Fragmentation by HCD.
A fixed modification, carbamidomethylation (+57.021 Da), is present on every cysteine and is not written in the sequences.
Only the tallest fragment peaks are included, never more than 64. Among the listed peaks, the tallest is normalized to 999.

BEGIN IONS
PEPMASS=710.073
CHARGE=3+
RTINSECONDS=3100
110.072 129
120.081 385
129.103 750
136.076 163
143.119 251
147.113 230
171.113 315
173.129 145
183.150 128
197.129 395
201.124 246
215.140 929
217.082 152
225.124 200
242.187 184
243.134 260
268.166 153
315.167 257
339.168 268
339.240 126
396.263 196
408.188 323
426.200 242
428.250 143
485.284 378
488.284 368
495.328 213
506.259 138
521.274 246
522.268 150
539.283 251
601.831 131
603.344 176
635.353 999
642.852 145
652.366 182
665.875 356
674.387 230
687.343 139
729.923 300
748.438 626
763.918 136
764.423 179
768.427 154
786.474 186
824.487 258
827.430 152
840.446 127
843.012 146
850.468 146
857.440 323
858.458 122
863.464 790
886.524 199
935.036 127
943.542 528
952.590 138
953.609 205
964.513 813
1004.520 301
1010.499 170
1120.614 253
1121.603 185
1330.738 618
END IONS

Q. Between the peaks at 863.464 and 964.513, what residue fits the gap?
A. Between the peaks lies a gap of 101.049, matching threonine (T), for which the residue mass is 101.048.

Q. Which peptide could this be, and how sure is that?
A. ELNSLLKPLGVTDLFNQVK 99%

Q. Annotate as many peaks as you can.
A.
m/z 147.113: y1
m/z 488.284: y4
m/z 635.353: y5
m/z 748.438: y6
m/z 863.464: y7
m/z 964.513: y8
m/z 1120.614: y10
m/z 1330.738: y12
m/z 665.875: y12++
m/z 729.923: y13++
m/z 843.012: y15++
m/z 886.524: y16++
m/z 943.542: y17++
m/z 243.134: b2
m/z 129.103: y1-H2O
m/z 935.036: y17-NH3++
m/z 225.124: b2-H2O
m/z 339.168: b3-H2O
m/z 426.200: b4-H2O
m/z 539.283: b5-H2O
m/z 652.366: b6-H2O
m/z 215.140: a2
m/z 143.119: internal-LG-CO
m/z 171.113: internal-LG
m/z 173.129: internal-SL-CO
m/z 201.124: internal-SL
m/z 217.082: internal-TD
m/z 242.187: internal-LK
m/z 268.166: internal-PLG
m/z 315.167: internal-LNS
m/z 339.240: internal-LKP
m/z 396.263: internal-KPLG
m/z 428.250: internal-LNSL
m/z 120.081: Imm-F

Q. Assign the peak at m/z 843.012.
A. At m/z 843.012: y15++, corresponding to the last 15 residues (LLKPLGVTDLFNQVK), charge 2+.

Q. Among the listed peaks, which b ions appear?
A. b2.

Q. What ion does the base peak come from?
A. The peak at m/z 635.353 comes from y5, that is, the last 5 residues (FNQVK), charge 1+.

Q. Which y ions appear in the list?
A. y1, y4, y5, y6, y7, y8, y10, y12, y13, y15, y16 and y17.